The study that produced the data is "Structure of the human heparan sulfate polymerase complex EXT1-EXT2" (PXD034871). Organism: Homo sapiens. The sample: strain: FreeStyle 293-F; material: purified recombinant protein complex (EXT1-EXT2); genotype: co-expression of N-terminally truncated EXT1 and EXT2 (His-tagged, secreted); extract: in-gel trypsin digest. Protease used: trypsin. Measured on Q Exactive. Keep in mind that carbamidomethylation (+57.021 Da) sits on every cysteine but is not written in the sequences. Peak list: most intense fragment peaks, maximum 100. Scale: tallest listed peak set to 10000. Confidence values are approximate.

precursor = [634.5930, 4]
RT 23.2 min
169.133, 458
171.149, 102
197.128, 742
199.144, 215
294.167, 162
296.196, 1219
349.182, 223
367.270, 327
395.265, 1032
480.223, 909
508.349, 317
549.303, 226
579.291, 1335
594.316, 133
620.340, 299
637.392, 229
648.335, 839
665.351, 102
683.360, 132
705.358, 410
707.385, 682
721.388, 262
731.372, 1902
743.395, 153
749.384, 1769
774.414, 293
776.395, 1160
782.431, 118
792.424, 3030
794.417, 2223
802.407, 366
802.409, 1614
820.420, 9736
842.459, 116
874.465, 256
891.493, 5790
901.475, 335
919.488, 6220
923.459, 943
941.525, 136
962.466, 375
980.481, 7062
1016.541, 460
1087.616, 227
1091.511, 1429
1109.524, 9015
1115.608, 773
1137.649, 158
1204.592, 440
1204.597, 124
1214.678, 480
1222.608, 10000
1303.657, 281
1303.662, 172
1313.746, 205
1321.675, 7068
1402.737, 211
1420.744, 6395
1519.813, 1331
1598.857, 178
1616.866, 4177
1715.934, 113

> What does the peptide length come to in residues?
23 residues long.

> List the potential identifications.
HRWPATAVPVVVIEGESKVMSSR, probability 99%

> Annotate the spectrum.
169.13	internal VP-CO
171.15	internal VV-CO
197.13	internal VP
199.14	internal VV
294.17	b2
296.20	internal VPV
349.18	y3
395.27	internal VPVV
480.22	y4
508.35	internal PVVVI
549.30	b10-H2O²⁺
579.29	y5
620.34	a5
637.39	internal PVVVIE
648.34	b5
707.39	y6
721.39	a6
731.37	b6-H2O
749.38	b6
792.42	a7
794.42	y7
802.41	b7-H2O
820.42	b7
891.49	a8
901.48	b8-H2O
919.49	b8
923.46	y8
962.47	y9-H2O
980.48	y9
1016.54	b9
1087.62	a10
1091.51	y10-H2O
1109.52	y10
1115.61	b10
1204.60	y11-H2O
1214.68	b11
1222.61	y11
1303.66	y12-H2O
1313.75	b12
1321.68	y12
1402.74	y13-H2O
1420.74	y13
1519.81	y14
1598.86	y15-H2O
1616.87	y15
1715.93	y16

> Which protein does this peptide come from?
Exostosin-1 (EXT1, Q16394), residues 527 to 549.

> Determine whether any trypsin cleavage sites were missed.
The missed-cleavage count is 2, with no cut after R2 and K18.

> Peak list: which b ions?
b2, b5, b6, b7, b8, b9, b10, b11 and b12.

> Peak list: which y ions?
y3, y4, y5, y6, y7, y8, y9, y10, y11, y12, y13, y14, y15 and y16.